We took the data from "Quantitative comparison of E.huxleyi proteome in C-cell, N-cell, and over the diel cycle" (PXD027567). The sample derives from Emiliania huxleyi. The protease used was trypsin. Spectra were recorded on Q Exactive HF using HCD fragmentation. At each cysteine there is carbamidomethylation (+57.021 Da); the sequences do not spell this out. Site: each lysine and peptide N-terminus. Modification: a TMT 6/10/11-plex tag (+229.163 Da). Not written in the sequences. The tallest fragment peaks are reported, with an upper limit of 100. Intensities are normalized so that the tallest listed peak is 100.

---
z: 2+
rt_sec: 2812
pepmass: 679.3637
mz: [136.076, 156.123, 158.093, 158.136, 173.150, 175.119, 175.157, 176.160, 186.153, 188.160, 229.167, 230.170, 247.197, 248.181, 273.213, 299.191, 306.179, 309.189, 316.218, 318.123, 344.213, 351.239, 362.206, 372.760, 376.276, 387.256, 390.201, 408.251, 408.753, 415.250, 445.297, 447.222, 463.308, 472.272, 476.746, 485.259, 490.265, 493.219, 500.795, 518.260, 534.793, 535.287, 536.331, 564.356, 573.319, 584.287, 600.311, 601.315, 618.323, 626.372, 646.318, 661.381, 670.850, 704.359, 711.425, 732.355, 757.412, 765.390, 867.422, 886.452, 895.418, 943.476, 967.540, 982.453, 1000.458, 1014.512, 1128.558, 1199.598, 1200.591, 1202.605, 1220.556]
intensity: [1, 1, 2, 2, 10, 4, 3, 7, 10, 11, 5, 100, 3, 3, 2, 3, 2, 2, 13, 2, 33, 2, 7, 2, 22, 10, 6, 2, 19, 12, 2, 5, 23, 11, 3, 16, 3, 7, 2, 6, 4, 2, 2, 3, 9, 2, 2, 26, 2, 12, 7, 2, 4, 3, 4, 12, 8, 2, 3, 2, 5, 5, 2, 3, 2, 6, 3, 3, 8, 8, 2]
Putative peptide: NAGEMYSK
Conf.: very high, 99%
Mods: only the fixed ones
Formula: C53[13C]8H98N12[15N]2O18S
Precursor mass error: +1.1 ppm
Bond coverage: 7 of 7
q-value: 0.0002
Order not fixed by the main ion series: none
What each peak is:
230.170 → intact tag
344.213 → b1
601.315 → b4
463.308 → y2
376.276 → y1
316.218 → a1
626.372 → y3
732.355 → b5
415.250 → b2
472.272 → b3
387.256 → a2
573.319 → a4
757.412 → y4
1014.512 → y7
895.418 → b6
943.476 → y6
670.850 → p-NH3^2
982.453 → b7
704.359 → a5
867.422 → a6
584.287 → b4-NH3
445.297 → y2-H2O
886.452 → y5
136.076 → immonium Y